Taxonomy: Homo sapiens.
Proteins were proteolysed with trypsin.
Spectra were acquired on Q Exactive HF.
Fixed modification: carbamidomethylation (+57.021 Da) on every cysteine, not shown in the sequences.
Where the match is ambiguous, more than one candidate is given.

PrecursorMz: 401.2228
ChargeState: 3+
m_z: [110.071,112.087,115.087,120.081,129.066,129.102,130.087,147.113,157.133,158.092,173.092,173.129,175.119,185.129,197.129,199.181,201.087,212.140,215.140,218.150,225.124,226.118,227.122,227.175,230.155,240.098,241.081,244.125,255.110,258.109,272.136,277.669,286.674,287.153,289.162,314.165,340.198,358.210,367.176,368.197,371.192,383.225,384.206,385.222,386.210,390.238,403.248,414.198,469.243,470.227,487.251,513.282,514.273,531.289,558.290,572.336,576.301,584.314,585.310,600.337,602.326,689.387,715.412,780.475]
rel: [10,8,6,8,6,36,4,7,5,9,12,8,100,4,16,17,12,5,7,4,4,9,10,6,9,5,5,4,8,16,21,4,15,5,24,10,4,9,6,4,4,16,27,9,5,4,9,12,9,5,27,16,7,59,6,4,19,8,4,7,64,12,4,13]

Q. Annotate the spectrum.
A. imm. R-NH3 (112.087), internal IA-CO (157.133), y1-NH3 (158.092), internal AE-CO (173.092), y1 (175.119), internal IA (185.129), internal AE (201.087), b2-H2O (212.140), internal QE-H2O (240.098), internal QE (258.109), y2-NH3 (272.136), y2 (289.162), b3-H2O (340.198), b3 (358.210), internal QEI (371.192), y3-NH3 (385.222), b4-H2O (469.243), b4-NH3 (470.227), b4 (487.251), y4-H2O (513.282), b9²⁺ (514.273), y4 (531.289), a5 (572.336), y5-H2O (584.314), b5 (600.337), y5 (602.326), y6 (715.412)

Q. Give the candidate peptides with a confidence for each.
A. TKQEIAEINR
Confidence: 98%